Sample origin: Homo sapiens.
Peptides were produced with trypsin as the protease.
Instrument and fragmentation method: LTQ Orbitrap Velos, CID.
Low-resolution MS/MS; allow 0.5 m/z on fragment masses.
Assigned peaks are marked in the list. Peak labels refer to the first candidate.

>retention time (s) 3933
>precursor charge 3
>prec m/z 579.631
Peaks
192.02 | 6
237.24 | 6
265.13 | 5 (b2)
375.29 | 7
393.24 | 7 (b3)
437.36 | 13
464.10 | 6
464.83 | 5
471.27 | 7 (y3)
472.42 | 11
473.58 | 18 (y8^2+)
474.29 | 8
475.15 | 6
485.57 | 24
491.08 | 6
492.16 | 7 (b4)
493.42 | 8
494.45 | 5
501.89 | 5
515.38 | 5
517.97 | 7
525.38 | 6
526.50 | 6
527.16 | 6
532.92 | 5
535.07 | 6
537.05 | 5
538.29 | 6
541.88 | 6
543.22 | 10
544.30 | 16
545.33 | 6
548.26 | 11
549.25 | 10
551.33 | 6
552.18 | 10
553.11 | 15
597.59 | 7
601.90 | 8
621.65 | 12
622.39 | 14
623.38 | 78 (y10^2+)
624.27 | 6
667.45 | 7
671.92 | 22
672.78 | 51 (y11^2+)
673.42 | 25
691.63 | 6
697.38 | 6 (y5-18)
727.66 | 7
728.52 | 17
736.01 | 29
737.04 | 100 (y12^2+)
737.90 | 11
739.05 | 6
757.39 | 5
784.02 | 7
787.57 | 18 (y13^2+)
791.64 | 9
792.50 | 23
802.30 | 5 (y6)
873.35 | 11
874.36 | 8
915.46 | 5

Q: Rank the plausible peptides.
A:
- YTQVLWSGSEDQR[Label:13C(6)]R[Label:13C(6)] - 99%